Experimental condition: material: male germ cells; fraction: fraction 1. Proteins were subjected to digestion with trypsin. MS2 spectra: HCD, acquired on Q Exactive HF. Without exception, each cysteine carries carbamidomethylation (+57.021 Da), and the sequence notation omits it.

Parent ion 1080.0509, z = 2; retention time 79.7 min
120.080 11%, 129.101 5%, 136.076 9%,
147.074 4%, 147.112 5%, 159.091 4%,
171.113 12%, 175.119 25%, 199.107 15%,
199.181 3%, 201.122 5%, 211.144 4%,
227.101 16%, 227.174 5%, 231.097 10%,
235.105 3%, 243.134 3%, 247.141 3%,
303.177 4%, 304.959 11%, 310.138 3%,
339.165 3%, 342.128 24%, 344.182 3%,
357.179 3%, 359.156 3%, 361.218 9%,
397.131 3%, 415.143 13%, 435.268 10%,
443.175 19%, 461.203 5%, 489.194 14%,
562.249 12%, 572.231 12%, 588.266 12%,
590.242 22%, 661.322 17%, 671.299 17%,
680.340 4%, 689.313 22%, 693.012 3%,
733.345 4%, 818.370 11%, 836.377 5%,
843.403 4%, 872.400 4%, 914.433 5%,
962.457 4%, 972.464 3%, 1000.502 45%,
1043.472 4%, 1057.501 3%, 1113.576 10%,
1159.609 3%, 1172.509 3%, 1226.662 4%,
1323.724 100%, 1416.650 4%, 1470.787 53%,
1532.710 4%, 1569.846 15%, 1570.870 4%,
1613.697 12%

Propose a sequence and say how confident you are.
TPEDFVFPLLPNEELRDK
Probability: 0.99

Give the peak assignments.
- y1, 147.112
- y8, 1000.502
- y9, 1113.576
- y10, 1226.662
- y11, 1323.724
- y12, 1470.787
- y13, 1569.846
- b2, 199.107
- b4, 443.175
- b5, 590.242
- b6, 689.313
- b7, 836.377
- b10, 1159.609
- y1-H2O, 129.101
- b3-H2O, 310.138
- b5-H2O, 572.231
- b6-H2O, 671.299
- b7-H2O, 818.370
- a2, 171.113
- a5, 562.249
- int LL-CO, 199.181
- int PL, 211.144
- int PE, 227.101
- int LL, 227.174
- int EL, 243.134
- int FV, 247.141
- int PED, 342.128
- int PEDF, 489.194
- int PEDFV, 588.266
- F immonium, 120.080